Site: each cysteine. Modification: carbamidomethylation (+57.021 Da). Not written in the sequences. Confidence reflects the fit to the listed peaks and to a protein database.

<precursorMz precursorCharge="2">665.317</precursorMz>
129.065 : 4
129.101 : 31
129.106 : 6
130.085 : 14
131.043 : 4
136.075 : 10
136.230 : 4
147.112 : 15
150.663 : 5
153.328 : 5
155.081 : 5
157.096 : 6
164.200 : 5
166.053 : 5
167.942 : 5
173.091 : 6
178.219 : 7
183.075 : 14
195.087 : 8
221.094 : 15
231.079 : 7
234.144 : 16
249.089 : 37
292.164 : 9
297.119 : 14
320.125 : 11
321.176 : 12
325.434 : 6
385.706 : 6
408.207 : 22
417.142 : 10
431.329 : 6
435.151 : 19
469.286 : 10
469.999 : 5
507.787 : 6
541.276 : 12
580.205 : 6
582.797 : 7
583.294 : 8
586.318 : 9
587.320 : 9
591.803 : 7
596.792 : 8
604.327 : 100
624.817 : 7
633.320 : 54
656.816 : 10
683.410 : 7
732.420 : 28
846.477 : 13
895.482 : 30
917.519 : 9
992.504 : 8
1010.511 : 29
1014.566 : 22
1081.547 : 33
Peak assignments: 147.112 is y1 +K; 234.144 is y2 +S; 321.176 is y3 +S; 408.207 is y4 +S; 604.327 is y6 +PV; 732.420 is y7 +K; 895.482 is y8 +Y; 1010.511 is y9 +D; 1081.547 is y10 +A; 541.276 is y10++; 591.803 is y11++ +T; 249.089 is b2 +M[Oxidation]T; 320.125 is b3 +A; 435.151 is b4 +D; 129.101 is y1-H2O; 130.085 is y1-NH3; 586.318 is y6-H2O; 992.504 is y9-H2O; 582.797 is y11-H2O++; 231.079 is b2-H2O; 417.142 is b4-H2O; 580.205 is b5-H2O; 221.094 is a2; 633.320 is precursor-CH4SO++; 155.081 is internal-TA-H2O; 173.091 is internal-TA; 292.164 is internal-YK; 136.075 is imm(Y); 583.294 is y11-H2O++ isotope
Sequences that fit:
1. M[Oxidation]TADYKPVSSSK [99%]
PTMs: oxidation on M1
Elemental formula: C56H92N14O21S
Calculated mass: 1328.6282 Da
Explained intensity: 73%
Bond coverage: 10 of 11
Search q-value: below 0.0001
Protein match: Thioesterase superfamily protein (Fjoh_0067, A5FNW8)
Organism: Flavobacterium johnsoniae
Precursor neutral mass: 1328.619 Da

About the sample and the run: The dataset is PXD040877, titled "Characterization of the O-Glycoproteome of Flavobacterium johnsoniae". This one is from Flavobacterium johnsoniae UW101. Cells fractionated into membrane, soluble and culture fluid; SDS-PAGE, 12 gel bands excised, in-gel trypsin digestion; label-free LC-MS/MS on Orbitrap Fusion Lumos. Digestion: trypsin. The mass spectrometer was Orbitrap Fusion Lumos.